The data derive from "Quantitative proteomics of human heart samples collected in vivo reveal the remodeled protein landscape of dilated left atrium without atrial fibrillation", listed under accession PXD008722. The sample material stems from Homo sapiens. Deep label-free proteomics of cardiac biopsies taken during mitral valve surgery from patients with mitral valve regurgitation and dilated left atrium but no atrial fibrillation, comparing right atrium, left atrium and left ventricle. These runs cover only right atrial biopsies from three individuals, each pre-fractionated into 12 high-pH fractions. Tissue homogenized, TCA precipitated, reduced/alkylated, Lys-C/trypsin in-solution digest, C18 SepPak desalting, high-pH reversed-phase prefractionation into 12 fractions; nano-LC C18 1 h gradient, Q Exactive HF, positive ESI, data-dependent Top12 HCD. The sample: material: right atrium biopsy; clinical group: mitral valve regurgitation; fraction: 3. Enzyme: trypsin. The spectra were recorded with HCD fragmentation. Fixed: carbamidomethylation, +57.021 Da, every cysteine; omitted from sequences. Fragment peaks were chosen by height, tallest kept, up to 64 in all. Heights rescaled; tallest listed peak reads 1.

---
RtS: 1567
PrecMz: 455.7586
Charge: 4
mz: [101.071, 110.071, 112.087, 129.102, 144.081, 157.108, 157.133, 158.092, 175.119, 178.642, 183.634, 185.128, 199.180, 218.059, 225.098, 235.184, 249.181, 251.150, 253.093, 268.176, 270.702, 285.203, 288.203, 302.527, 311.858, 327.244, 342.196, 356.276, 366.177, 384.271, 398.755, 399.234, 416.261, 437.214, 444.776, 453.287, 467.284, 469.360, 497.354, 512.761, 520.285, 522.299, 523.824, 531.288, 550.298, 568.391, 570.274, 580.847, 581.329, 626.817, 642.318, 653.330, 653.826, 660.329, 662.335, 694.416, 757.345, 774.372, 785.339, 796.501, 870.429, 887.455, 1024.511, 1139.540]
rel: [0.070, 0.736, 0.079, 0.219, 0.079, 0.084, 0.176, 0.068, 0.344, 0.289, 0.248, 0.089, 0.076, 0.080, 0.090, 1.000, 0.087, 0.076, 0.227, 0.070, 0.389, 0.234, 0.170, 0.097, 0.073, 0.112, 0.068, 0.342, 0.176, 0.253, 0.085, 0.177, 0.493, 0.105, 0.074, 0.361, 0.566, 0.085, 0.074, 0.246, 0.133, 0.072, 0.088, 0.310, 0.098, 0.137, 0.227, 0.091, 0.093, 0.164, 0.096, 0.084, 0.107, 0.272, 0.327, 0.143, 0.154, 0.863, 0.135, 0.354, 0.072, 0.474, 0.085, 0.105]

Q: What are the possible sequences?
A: RKVLAIDHLNEDQLR
Estimated probability: 99%

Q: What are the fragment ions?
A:
  774.372 y(6)
  110.071 Imm-H
  467.284 b(8)++
  416.261 y(3)
  887.455 y(7)
  796.501 b(7)
  175.119 y(1)
  356.276 a(3)
  662.335 y(11)++
  531.288 y(4)
  660.329 y(5)
  384.271 b(3)
  183.634 b(3)-H2O++
  512.761 y(8)++
  285.203 b(2)
  570.274 y(9)++
  253.093 int(DH)
  399.234 y(3)-NH3
  157.133 int(LA-CO)
  366.177 int(IDH)
  288.203 y(2)
  626.817 y(10)++
  757.345 y(6)-NH3
  568.391 b(5)
  653.826 y(11)-NH3++
  437.214 int(AIDH)
  1139.540 y(9)
  642.318 y(5)-H2O
  580.847 b(10)++
  225.098 int(DH-CO)
  185.128 int(LA)
  523.824 b(9)++
  249.181 b(4)++
  469.360 a(4)
  398.755 b(7)++
  1024.511 y(8)
  157.108 y(1)-H2O
  653.330 y(11)-H2O++
  112.087 Imm-R-NH3
  251.150 int(HL)
  497.354 b(4)
  311.858 b(8)+++
  870.429 y(7)-NH3
  268.176 b(2)-NH3
  101.071 Imm-Q
  158.092 y(1)-NH3